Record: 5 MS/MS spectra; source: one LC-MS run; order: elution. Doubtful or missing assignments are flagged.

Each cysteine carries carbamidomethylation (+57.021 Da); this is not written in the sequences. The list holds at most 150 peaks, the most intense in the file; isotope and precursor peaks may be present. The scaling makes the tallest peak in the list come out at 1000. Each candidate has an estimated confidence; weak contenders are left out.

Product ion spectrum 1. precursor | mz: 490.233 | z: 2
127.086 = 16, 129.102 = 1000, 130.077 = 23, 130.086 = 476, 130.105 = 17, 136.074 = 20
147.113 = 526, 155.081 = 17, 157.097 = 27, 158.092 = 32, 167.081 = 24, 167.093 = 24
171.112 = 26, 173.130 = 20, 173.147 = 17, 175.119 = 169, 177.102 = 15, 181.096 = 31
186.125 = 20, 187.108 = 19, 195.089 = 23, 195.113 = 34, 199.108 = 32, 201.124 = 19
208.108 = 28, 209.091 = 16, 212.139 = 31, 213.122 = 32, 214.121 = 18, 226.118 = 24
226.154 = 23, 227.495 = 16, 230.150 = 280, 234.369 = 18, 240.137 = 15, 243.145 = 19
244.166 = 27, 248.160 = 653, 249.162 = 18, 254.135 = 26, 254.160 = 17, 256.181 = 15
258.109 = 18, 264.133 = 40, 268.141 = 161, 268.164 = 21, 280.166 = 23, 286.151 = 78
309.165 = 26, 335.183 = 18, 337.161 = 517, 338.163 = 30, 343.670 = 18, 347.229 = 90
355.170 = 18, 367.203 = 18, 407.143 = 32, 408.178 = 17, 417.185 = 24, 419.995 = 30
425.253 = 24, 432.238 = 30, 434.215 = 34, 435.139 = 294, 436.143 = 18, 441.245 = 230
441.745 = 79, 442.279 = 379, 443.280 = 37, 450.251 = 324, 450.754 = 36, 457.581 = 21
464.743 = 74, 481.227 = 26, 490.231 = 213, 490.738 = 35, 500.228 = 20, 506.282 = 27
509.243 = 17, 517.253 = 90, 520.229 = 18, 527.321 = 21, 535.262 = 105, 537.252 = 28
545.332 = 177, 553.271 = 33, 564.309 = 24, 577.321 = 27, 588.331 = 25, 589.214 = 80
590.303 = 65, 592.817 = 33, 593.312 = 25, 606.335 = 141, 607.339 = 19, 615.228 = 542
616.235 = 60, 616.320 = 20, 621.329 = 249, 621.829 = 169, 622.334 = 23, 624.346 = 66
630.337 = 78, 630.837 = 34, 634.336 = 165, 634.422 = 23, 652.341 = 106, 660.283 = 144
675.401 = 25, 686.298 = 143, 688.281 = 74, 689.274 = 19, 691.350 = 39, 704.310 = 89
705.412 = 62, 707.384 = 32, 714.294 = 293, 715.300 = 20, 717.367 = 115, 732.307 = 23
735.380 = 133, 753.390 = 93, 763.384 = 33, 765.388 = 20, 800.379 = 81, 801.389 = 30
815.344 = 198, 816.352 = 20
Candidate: (pyro)-QRS(ph)PTVTK - confident
Ions assigned:
* 129.102 = y1-H2O
* 130.086 = y1-NH3
* 130.105 = y1-H2O isotope
* 147.113 = y1
* 171.112 = int(PT-CO)
* 173.130 = int(TV-CO)
* 181.096 = int(PT-H2O)
* 199.108 = int(PT)
* 201.124 = int(TV)
* 230.150 = y2-H2O
* 248.160 = y2
* 249.162 = y2 isotope
* 268.141 = b2
* 337.161 = b3-H3PO4
* 338.163 = b3-H3PO4 isotope
* 347.229 = y3
* 407.143 = a3
* 408.178 = b7-H2O++
* 417.185 = b7++
* 434.215 = b4-H3PO4
* 435.139 = b3
* 436.143 = b3 isotope
* 441.245 = precursor-H3PO4++
* 441.745 = precursor-H3PO4++ isotope
* 481.227 = precursor-H2O++
* 490.231 = precursor++
* 490.738 = precursor++ isotope
* 527.321 = y5-H2O
* 535.262 = b5-H3PO4
* 545.332 = y5
* 615.228 = b5-H2O
* 616.235 = b5-H2O isotope
* 634.336 = b6-H3PO4
* 704.310 = a6
* 714.294 = b6-H2O
* 715.300 = b6-H2O isotope
* 732.307 = b6
* 735.380 = b7-H3PO4
* 815.344 = b7-H2O
* 816.352 = b7-H2O isotope

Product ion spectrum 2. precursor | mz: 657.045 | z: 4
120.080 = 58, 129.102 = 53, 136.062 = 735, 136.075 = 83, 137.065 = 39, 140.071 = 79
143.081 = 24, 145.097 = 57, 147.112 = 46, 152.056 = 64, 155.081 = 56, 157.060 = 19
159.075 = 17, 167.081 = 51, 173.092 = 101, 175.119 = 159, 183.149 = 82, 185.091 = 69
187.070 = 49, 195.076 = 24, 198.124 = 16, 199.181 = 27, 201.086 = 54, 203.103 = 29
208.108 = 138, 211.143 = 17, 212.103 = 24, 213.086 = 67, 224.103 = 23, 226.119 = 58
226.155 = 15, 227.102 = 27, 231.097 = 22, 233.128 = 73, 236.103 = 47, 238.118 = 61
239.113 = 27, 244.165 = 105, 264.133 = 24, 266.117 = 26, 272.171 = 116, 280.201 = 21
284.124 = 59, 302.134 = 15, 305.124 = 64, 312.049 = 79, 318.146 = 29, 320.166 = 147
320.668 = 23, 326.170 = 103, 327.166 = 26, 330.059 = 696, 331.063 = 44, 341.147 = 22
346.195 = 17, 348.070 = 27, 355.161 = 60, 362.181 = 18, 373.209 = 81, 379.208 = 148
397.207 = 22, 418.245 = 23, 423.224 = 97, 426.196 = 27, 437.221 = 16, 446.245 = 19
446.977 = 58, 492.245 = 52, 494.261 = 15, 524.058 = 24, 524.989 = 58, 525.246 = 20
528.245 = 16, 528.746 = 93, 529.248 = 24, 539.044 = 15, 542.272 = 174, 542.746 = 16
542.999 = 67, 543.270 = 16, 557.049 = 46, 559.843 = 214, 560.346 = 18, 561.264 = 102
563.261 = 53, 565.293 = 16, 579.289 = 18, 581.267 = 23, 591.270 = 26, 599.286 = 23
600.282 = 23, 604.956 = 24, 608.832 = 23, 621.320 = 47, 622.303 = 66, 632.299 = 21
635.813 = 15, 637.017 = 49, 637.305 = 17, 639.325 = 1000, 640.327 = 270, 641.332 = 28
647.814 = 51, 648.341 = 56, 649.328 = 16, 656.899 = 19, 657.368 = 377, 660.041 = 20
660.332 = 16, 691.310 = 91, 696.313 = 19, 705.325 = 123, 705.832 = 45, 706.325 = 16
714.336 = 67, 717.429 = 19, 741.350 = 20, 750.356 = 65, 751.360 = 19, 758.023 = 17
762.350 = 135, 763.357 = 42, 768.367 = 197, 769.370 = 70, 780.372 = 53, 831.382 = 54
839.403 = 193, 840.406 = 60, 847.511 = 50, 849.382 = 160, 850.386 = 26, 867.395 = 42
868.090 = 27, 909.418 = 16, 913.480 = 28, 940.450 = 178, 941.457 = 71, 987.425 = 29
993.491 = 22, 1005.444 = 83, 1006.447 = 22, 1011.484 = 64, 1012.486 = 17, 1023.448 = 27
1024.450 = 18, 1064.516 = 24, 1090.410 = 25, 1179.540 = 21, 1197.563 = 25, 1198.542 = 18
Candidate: ETAAAHQASSS(ph)PPIDAATAEPYGFR - leaning / ETAAAHQASS(ph)SPPIDAATAEPYGFR - doubtful
The site of the modification is ambiguous.
Ions assigned for the first candidate:
* 120.080 = imm(F)
* 136.075 = imm(Y)
* 143.081 = int(AA)
* 145.097 = int(TA-CO)
* 155.081 = int(TA-H2O)
* 159.075 = int(AS)
* 173.092 = int(TA)
* 175.119 = y1
* 183.149 = int(PI-CO)
* 187.070 = int(DA)
* 201.086 = int(AE)
* 203.103 = a2
* 211.143 = int(PI)
* 213.086 = b2-H2O
* 227.102 = int(EP)
* 231.097 = b2
* 284.124 = b3-H2O
* 302.134 = b3
* 318.146 = int(PYG)
* 320.166 = y5++
* 320.668 = y5++ isotope
* 326.170 = int(PID)
* 362.181 = y3-NH3
* 379.208 = y3
* 397.207 = int(PIDA)
* 423.224 = int(PPID)
* 426.196 = b5-H2O
* 494.261 = int(PPIDA)
* 525.246 = y4-NH3
* 542.272 = y4
* 563.261 = b6-H2O
* 581.267 = b6
* 599.286 = y11++
* 622.303 = y5-NH3
* 639.325 = y5
* 640.327 = y5 isotope
* 641.332 = y5 2nd isotope
* 691.310 = b7-H2O
* 750.356 = y6-H2O
* 751.360 = y6-H2O isotope
* 762.350 = b8-H2O
* 763.357 = b8-H2O isotope
* 768.367 = y6
* 769.370 = y6 isotope
* 839.403 = y7
* 840.406 = y7 isotope
* 849.382 = b9-H2O
* 850.386 = b9-H2O isotope
* 867.395 = b9
* 940.450 = y8
* 941.457 = y8 isotope
* 1011.484 = y9
* 1012.486 = y9 isotope
* 1023.448 = b11-H3PO4
* 1024.450 = b11-H3PO4 isotope
* 1064.516 = y10-H2O
* 1179.540 = y11-H2O
* 1197.563 = y11

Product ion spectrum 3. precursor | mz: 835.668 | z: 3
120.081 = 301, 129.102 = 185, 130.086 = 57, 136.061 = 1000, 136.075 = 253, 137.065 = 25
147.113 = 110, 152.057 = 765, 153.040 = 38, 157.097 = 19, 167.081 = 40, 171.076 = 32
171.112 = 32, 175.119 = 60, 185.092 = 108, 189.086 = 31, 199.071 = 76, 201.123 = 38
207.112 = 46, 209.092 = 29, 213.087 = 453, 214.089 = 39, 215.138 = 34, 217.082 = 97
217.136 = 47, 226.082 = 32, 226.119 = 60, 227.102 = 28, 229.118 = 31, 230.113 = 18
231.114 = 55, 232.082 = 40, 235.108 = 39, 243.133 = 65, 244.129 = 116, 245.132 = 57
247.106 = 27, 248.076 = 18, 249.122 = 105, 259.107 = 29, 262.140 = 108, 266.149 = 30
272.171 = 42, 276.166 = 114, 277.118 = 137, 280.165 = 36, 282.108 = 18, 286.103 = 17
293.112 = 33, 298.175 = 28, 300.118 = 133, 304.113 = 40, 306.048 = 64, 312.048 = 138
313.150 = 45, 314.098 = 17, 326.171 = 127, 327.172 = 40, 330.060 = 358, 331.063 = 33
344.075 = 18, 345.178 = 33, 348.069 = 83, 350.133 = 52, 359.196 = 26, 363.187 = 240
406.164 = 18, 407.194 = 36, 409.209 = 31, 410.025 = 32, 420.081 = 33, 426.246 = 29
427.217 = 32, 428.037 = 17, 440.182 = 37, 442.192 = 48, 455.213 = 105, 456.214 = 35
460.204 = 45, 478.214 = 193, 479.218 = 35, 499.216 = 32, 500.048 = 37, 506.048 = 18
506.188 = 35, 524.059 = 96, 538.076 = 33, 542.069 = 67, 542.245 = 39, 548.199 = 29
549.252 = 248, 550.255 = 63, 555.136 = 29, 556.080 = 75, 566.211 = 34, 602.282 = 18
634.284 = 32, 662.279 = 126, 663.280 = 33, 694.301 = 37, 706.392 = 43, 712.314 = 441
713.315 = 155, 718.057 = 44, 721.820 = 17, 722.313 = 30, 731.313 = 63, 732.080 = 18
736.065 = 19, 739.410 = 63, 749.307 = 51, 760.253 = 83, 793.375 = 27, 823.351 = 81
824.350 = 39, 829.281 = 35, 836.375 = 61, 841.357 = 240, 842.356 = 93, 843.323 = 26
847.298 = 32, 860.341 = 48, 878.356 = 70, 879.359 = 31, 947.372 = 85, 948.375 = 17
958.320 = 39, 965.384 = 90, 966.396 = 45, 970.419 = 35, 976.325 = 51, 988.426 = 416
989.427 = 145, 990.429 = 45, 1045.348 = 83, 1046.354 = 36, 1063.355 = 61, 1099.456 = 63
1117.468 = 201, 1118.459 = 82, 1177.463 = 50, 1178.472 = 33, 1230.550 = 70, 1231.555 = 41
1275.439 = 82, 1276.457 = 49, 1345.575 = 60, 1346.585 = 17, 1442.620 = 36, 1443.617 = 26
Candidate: KDS(ph)EGYSESPDLEFEYADTDK - confident
Ions assigned:
* 120.081 = imm(F)
* 129.102 = y1-H2O
* 130.086 = y1-NH3
* 136.075 = imm(Y)
* 147.113 = y1
* 157.097 = int(SP-CO)
* 167.081 = int(SP-H2O)
* 185.092 = int(SP)
* 189.086 = int(SE-CO)
* 199.071 = int(SE-H2O)
* 201.123 = int(DL-CO)
* 207.112 = int(YA-CO)
* 213.087 = int(PD)
* 214.089 = int(PD) isotope
* 215.138 = int(LE-CO)
* 217.082 = int(SE)
* 226.119 = b2-H2O
* 227.102 = b2-NH3
* 229.118 = int(DL)
* 235.108 = int(YA)
* 243.133 = int(LE)
* 244.129 = b2
* 249.122 = int(EF-CO)
* 259.107 = int(EF-H2O)
* 262.140 = y2
* 277.118 = int(EF)
* 282.108 = int(SPD-H2O)
* 286.103 = int(SES-H2O)
* 293.112 = int(EY)
* 300.118 = int(SPD)
* 304.113 = int(SES)
* 313.150 = b3-H3PO4
* 326.171 = int(PDL)
* 327.172 = int(PDL) isotope
* 345.178 = y3-H2O
* 350.133 = int(EGY)
* 363.187 = y3
* 440.182 = int(FEY)
* 442.192 = b4-H3PO4
* 455.213 = int(PDLE)
* 456.214 = int(PDLE) isotope
* 460.204 = y4-H2O
* 478.214 = y4
* 479.218 = y4 isotope
* 499.216 = b5-H3PO4
* 549.252 = y5
* 550.255 = y5 isotope
* 602.282 = int(PDLEF)
* 662.279 = b6-H3PO4
* 663.280 = b6-H3PO4 isotope
* 694.301 = y6-H2O
* 712.314 = y6
* 713.315 = y6 isotope
* 721.820 = y12++
* 749.307 = b7-H3PO4
* 760.253 = b6
* 823.351 = y7-H2O
* 824.350 = y7-H2O isotope
* 829.281 = b7-H2O
* 841.357 = y7
* 842.356 = y7 isotope
* 878.356 = b8-H3PO4
* 879.359 = b8-H3PO4 isotope
* 958.320 = b8-H2O
* 965.384 = b9-H3PO4
* 966.396 = b9-H3PO4 isotope
* 970.419 = y8-H2O
* 976.325 = b8
* 988.426 = y8
* 989.427 = y8 isotope
* 990.429 = y8 2nd isotope
* 1045.348 = b9-H2O
* 1046.354 = b9-H2O isotope
* 1063.355 = b9
* 1099.456 = y9-H2O
* 1117.468 = y9
* 1177.463 = b11-H3PO4
* 1178.472 = b11-H3PO4 isotope
* 1230.550 = y10
* 1231.555 = y10 isotope
* 1275.439 = b11
* 1345.575 = y11
* 1346.585 = y11 isotope
* 1442.620 = y12
* 1443.617 = y12 isotope

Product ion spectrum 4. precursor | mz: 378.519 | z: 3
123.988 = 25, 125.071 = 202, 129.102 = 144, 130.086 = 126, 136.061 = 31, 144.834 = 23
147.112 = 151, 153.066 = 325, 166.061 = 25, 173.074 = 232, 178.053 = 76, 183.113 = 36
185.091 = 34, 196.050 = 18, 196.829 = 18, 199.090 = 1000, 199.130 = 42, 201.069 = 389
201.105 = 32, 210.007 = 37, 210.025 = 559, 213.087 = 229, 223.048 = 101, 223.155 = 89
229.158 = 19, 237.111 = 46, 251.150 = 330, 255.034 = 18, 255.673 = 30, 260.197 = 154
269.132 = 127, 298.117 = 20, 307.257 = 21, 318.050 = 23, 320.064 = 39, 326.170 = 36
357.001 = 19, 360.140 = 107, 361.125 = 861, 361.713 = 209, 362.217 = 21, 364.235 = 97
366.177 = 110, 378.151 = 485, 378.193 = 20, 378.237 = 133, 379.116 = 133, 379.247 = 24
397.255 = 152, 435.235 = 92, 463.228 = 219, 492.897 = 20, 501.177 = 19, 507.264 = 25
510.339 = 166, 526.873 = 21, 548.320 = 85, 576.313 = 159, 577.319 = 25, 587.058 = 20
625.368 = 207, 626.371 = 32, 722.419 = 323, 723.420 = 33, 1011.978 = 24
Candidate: IS(ph)MPDLHLK - confident
Ions assigned:
* 129.102 = y1-H2O
* 130.086 = y1-NH3
* 147.112 = y1
* 183.113 = b2-H3PO4
* 199.130 = y3++
* 255.673 = y4++
* 260.197 = y2
* 326.170 = int(PDL)
* 361.713 = y6++
* 362.217 = y6++ isotope
* 364.235 = int(LHL)
* 366.177 = int(DLH)
* 379.247 = y3-H2O
* 397.255 = y3
* 463.228 = int(PDLH)
* 510.339 = y4
* 576.313 = int(PDLHL)
* 577.319 = int(PDLHL) isotope
* 625.368 = y5
* 626.371 = y5 isotope
* 722.419 = y6
* 723.420 = y6 isotope

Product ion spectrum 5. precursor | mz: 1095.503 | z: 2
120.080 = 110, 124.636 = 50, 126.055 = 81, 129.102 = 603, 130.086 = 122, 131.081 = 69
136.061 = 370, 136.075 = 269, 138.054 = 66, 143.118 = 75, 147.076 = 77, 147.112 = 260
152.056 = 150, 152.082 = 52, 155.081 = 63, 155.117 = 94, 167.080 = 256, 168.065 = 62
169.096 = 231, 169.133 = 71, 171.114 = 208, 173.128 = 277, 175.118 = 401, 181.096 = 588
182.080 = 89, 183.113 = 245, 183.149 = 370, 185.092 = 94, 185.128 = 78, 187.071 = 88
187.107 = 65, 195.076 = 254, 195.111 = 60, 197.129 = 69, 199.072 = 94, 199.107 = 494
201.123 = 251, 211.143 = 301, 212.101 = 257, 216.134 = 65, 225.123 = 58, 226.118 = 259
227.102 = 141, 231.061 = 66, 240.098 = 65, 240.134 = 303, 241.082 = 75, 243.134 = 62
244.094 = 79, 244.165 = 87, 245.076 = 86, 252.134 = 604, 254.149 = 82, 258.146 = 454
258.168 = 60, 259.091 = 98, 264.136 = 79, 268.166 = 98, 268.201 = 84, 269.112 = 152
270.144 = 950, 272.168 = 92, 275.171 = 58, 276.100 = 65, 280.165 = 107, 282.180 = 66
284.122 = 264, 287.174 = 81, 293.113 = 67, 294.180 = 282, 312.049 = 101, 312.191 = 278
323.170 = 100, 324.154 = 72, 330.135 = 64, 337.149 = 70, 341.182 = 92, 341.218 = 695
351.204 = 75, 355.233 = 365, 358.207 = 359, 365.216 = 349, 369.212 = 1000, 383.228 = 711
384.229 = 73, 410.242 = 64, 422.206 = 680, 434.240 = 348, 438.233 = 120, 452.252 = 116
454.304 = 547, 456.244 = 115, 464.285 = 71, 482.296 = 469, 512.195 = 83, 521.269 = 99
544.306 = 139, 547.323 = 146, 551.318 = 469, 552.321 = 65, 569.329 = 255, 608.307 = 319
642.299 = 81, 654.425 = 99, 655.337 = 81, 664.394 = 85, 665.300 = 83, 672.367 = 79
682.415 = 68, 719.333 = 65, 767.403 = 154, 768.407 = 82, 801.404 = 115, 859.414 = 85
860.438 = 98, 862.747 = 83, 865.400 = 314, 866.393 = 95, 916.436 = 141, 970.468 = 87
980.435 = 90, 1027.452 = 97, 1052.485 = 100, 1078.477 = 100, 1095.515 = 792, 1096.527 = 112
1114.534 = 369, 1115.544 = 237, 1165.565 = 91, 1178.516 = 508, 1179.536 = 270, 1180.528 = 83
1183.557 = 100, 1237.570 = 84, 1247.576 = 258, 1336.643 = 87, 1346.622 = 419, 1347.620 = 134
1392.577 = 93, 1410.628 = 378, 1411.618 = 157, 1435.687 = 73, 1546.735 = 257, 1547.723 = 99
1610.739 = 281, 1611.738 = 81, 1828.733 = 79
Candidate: LPTAVSLYS(ph)PTDEQSVM(ox)QK - confident
Ions assigned:
* 129.102 = y1-H2O
* 130.086 = y1-NH3
* 136.075 = imm(Y)
* 147.112 = y1
* 183.149 = a2
* 211.143 = b2
* 252.134 = int(PTA-H2O)
* 258.146 = y2-NH3
* 270.144 = int(PTA)
* 275.171 = y2
* 294.180 = b3-H2O
* 312.191 = b3
* 355.233 = a4
* 358.207 = y3-CH4SO
* 365.216 = b4-H2O
* 369.212 = int(PTAV)
* 383.228 = b4
* 384.229 = b4 isotope
* 422.206 = y3
* 454.304 = a5
* 456.244 = int(PTAVS)
* 464.285 = b5-H2O
* 482.296 = b5
* 521.269 = y4
* 544.306 = y5-CH4SO
* 551.318 = b6-H2O
* 552.321 = b6-H2O isotope
* 569.329 = b6
* 608.307 = y5
* 664.394 = b7-H2O
* 672.367 = y6-CH4SO
* 682.415 = b7
* 719.333 = y6-NH3
* 801.404 = y7-CH4SO
* 865.400 = y7
* 916.436 = y8-CH4SO
* 980.435 = y8
* 1114.534 = y10-CH4SO
* 1115.544 = y10-CH4SO isotope
* 1410.628 = y12-H3PO4
* 1610.739 = y14-H3PO4
* 1611.738 = y14-H3PO4 isotope

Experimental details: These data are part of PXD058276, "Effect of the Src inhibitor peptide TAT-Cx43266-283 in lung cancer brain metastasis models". Organism of origin: Mus musculus. Sample conditions: extract: phosphopeptides (titanium dioxide enrichment). The proteins had been digested by trypsin. Mass spectrometer: Q Exactive.